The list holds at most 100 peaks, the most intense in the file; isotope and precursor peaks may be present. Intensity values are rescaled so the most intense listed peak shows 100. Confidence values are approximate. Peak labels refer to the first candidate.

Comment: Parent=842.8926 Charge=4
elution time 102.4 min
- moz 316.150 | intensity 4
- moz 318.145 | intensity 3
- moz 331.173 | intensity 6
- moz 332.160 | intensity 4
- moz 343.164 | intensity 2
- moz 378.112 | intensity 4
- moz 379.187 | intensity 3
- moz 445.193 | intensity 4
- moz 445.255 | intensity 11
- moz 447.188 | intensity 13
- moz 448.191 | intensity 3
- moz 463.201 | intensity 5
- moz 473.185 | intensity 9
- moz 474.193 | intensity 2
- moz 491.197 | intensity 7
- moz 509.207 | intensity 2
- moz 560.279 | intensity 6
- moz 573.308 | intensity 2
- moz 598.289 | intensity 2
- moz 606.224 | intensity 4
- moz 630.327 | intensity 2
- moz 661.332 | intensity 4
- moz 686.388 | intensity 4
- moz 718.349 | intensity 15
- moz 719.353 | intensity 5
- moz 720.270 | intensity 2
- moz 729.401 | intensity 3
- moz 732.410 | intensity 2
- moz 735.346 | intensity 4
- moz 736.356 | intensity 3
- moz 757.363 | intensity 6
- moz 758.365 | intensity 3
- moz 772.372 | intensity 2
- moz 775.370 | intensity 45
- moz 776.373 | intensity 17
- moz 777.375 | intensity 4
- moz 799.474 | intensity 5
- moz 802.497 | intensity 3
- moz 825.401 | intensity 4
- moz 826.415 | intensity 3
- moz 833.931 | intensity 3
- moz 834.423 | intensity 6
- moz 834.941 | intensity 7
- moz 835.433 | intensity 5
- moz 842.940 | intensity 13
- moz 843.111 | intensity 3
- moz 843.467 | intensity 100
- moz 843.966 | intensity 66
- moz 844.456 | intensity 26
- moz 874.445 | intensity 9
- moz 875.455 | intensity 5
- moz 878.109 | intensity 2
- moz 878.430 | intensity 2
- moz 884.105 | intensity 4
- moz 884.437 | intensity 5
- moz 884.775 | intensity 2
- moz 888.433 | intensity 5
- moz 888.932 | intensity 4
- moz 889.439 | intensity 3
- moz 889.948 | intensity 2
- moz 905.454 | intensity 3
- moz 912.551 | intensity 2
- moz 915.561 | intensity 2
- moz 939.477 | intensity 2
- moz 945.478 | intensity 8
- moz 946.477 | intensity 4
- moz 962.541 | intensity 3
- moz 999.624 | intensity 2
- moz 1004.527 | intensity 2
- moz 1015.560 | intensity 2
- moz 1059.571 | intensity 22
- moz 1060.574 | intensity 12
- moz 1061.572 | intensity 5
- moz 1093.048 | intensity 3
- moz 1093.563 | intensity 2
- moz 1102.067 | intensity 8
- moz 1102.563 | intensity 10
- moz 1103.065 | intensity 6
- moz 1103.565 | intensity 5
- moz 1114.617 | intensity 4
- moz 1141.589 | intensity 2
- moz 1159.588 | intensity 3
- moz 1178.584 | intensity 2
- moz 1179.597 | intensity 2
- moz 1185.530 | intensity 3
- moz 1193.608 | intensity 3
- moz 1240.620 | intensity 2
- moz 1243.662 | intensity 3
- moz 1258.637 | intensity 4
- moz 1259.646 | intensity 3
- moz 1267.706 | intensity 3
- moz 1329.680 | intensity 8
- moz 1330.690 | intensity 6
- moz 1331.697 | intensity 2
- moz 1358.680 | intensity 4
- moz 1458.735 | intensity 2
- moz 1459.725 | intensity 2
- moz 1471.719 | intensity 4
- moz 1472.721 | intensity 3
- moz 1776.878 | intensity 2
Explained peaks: 445.255 (y4), 560.279 (y5), 661.332 (y6), 331.173 (y6++), 718.349 (y7), 775.370 (y8), 874.445 (y9), 945.478 (y10), 573.308 (y12++), 1471.719 (y16), 939.477 (y20++), 1102.067 (y23++), 378.112 (b3), 491.197 (b4), 606.224 (b5), 720.270 (b6), 757.363 (y8-H2O), 379.187 (y8-H2O++), 1093.048 (y23-H2O++), 1093.563 (y23-NH3++), 473.185 (b4-H2O), 463.201 (a4), 316.150 (internal-SID), 318.145 (internal-PGY), 343.164 (internal-IDN), 447.188 (internal-PGYE), 448.191 (internal-PGYE isotope), 474.193 (b4-H2O isotope), 719.353 (y7 isotope), 758.365 (y8-H2O isotope), 776.373 (y8 isotope), 777.375 (y8 2nd isotope), 875.455 (y9 isotope), 946.477 (y10 isotope), 1102.563 (y23++ isotope), 1103.065 (y23++ 2nd isotope), 1103.565 (y23++ 3rd isotope), 1472.721 (y16 isotope)
Matches:
- C(+39.99)FSIDNPGYEPEVVAVHPGGDTVAVGGTDGNVR, 0.70
Observed mass: 3367.541 Da

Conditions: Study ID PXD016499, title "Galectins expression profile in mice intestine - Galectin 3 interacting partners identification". Material from Mus musculus was analysed. Sample conditions: strain: C57BL/6; material: jejunum enterocytes. Cleaved with trypsin. The method of fragmentation was HCD.